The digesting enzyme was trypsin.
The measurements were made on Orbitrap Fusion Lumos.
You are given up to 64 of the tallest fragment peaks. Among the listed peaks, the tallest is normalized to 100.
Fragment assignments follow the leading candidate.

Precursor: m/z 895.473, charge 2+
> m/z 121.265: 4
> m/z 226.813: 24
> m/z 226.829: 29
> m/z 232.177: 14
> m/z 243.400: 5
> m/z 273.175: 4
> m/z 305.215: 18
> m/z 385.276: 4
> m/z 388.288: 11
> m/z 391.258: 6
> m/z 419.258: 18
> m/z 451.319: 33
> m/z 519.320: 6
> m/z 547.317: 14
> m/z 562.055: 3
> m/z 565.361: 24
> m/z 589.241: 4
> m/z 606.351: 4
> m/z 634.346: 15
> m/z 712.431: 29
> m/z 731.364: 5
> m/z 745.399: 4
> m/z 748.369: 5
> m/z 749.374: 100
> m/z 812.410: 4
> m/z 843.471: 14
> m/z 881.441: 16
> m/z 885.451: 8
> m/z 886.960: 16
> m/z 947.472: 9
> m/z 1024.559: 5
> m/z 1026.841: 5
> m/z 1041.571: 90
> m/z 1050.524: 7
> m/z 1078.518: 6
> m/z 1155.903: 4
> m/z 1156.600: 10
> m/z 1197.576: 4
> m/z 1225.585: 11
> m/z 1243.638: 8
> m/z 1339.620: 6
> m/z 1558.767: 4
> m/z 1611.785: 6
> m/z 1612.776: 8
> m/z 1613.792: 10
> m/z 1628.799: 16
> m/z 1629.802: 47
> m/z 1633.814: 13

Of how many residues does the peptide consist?
Residues: 10.

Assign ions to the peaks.
y1 +K[TMTpro] = 451.319; y2 +N = 565.361; y3 +F = 712.431; y4 +M = 843.471; y6 +PT = 1041.571; y7 +D = 1156.600; y8 +S = 1243.638; b1 +[TMTpro]-N = 419.258; b2 +Q = 547.317; b3 +S = 634.346; b4 +D = 749.374; b6 +PT = 947.472; b7 +M = 1078.518; b8 +F = 1225.585; b9 +N = 1339.620; y6-NH3 = 1024.559; b4-H2O = 731.364; a1 = 391.258; a2 = 519.320; a3 = 606.351; a7 = 1050.524; prec-NH3++ = 886.960; tag ion = 305.215

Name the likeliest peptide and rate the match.
[TMTpro]-NQSDPTMFNK[TMTpro] (near certain)

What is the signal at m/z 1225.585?
It is b8 at m/z 1225.585: the first 8 residues (NQSDPTMF), charge 1+.

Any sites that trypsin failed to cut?
It has none.

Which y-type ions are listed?
y1, y2, y3, y4, y6, y7 and y8.

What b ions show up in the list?
b1, b2, b3, b4, b6, b7, b8 and b9.